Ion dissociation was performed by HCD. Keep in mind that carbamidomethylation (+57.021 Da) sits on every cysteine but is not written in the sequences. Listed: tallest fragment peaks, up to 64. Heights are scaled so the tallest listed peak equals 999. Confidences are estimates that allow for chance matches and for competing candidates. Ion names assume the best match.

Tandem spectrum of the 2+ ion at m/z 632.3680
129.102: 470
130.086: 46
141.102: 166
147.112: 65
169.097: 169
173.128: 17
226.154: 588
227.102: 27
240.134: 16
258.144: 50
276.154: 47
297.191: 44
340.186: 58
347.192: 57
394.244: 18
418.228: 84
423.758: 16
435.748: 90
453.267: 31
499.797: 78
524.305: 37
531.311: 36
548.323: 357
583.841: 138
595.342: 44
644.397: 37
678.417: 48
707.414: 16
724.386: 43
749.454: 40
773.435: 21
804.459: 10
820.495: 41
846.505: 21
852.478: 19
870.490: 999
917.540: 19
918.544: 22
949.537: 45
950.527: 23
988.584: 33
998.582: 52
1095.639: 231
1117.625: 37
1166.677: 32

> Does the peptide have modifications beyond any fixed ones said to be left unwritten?
No, nothing to report.

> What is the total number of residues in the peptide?
The peptide has 12 residues.

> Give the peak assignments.
870.490,y8
226.154,int. PK
129.102,y1-H2O
548.323,y10++
1095.639,y10
169.097,b2
141.102,a2
583.841,y11++
435.748,y8++
418.228,y4
499.797,y9++
147.112,y1
340.186,int. PEL
347.192,y3
998.582,y9
258.144,y2-H2O
678.417,int. PKPELI
276.154,y2
130.086,y1-NH3
595.342,int. PELIAA
297.191,int. APK
644.397,y6
1117.625,b11
524.305,int. PELIA
531.311,y5
988.584,b10
1166.677,y11
453.267,int. PELI
227.102,int. PE
918.544,b9 13C
846.505,b8
773.435,y7
917.540,b9
852.478,y8-H2O
394.244,b4
423.758,b8++

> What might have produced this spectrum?
PAPKPELIAAEK
Estimated confidence: 0.99
Lower-ranked matches: n/a

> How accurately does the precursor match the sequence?
From the calculated m/z, 632.3690, an error of -1.6 ppm follows.